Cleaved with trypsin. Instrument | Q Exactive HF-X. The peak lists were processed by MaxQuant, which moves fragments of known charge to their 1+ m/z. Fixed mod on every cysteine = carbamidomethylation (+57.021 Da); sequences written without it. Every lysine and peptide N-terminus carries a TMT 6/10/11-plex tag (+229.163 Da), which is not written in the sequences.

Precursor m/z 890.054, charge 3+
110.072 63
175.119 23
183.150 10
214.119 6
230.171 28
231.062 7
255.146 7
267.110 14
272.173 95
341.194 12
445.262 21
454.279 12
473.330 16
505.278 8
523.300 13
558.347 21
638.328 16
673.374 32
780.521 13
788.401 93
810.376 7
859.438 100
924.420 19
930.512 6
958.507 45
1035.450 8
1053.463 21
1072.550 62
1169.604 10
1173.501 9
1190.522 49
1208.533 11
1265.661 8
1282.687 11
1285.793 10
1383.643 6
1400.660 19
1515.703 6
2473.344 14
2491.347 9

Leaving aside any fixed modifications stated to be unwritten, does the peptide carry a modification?
Yes. On the peptide: phosphorylation on S18 and phosphorylation on S20.

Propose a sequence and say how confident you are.
GSALDDAVNPLHENGDDS(ph)LS(ph)PR (secure)

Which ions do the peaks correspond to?
| m/z | ion |
|---|---|
| 110.07 | imm H |
| 175.12 | y1 |
| 214.12 | VN internal |
| 230.17 | tag ion |
| 231.06 | DD internal |
| 255.15 | y2-NH3 |
| 267.11 | HE internal |
| 272.17 | y2 |
| 341.19 | y3-H3PO4 |
| 445.26 | b3 |
| 454.28 | y4-H3PO4 |
| 558.35 | b4 |
| 673.37 | b5 |
| 788.40 | b6 |
| 859.44 | b7 |
| 930.51 | a8 |
| 958.51 | b8 |
| 1072.55 | b9 |
| 1169.60 | b10 |
| 1265.66 | b11-NH3 |
| 1282.69 | b11 |

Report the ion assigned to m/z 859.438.
Assignment for m/z 859.438: b7, i.e. the first 7 residues (GSALDDA), charge 1+.